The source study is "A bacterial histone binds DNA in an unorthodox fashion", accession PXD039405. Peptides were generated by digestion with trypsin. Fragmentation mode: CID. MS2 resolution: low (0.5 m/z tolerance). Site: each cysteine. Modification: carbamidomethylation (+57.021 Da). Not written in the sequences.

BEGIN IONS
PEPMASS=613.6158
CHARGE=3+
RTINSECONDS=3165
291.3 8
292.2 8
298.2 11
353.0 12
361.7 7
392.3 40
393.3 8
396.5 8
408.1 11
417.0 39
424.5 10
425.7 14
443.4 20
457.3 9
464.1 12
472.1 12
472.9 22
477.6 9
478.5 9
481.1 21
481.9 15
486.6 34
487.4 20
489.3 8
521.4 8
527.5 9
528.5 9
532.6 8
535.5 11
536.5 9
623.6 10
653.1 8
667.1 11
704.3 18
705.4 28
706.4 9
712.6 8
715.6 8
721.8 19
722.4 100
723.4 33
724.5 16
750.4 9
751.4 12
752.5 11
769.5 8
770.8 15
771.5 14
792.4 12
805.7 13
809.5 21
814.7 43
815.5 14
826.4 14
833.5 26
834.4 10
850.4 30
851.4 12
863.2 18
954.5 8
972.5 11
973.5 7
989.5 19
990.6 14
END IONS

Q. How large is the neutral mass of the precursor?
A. First m/z − 1.00728, then × 3: 1837.826 Da.

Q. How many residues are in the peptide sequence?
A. Length: 17 residues.

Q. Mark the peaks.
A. 291.3 is y3, 361.7 is y7²⁺, 392.3 is y4, 393.3 is y4 13C, 417.0 is y8-H2O²⁺, 425.7 is y8²⁺, 489.3 is y5-H2O, 623.6 is b11²⁺, 653.1 is y12²⁺, 667.1 is b12²⁺, 704.3 is y7-H2O, 705.4 is y7-NH3, 706.4 is y7-NH3 13C, 715.6 is b13-H2O²⁺, 721.8 is y13²⁺, 722.4 is y7, 723.4 is y7 13C, 751.4 is b7-H2O, 769.5 is b7, 770.8 is y14²⁺, 814.7 is y15²⁺, 826.4 is b8, 850.4 is y8, 851.4 is y8 13C, 863.2 is y16²⁺, 989.5 is b9, 990.6 is b9 13C

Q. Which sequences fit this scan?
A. NPSVHSFGYQQSDTSGK
Certainty: near certain

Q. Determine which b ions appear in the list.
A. b7, b8, b9, b11 and b12.

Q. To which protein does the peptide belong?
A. Uncharacterized protein (Bd2680, Q6MJT8, Bdellovibrio bacteriovorus), residues 473 to 489.

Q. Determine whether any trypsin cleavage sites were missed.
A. There are none.